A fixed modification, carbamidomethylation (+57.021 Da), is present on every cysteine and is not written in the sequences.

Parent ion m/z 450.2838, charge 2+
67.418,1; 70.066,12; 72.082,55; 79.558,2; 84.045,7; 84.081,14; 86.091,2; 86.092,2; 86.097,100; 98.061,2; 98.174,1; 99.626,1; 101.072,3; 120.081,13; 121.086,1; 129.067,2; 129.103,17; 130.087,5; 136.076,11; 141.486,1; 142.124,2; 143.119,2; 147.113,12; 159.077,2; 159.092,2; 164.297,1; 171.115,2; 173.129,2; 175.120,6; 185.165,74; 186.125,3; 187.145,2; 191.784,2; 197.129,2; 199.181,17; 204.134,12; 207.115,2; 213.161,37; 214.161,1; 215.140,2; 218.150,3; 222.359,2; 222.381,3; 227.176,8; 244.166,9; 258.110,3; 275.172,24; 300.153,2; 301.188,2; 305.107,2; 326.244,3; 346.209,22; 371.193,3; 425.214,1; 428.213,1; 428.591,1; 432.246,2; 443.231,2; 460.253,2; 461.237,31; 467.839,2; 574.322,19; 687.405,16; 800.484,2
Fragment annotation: y1 147.113, y2 204.134, y3 275.172, y4 346.209, y5 461.237, y6 574.322, y7 687.405, y8 800.484, b2 213.161, b3 326.244, y1-H2O 129.103, y1-NH3 130.087, y2-H2O 186.125, a2 185.165, internal-AG-CO 101.072, internal-AG 129.067, internal-LL-CO 199.181, internal-LL 227.176, internal-N(deam)AA 258.110, internal-LN(deam)AA 371.193, imm. V 72.082, imm. K-NH3 84.081, imm. L/I 86.097
Best hit: VLLLN(deam)AAGK [near certain]
Mods: deamidation on N5
Calculated monoisotopic mass: 898.5488 Da
Matched intensity: 80%
Protein: Rieske domain-containing protein (SMACR_09295, A0A8S9A1D5)
Position in protein: 86-94
Species: Sordaria macrospora
Precursor neutral mass: 898.553 Da

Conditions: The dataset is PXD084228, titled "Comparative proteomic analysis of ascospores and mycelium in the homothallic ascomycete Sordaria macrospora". Species sampled: Sordaria macrospora. The sample: genotype: wild type; medium: SWG medium. Digestion protease: trypsin. The measurements used Q Exactive HF as the mass spectrometer and HCD for fragmentation.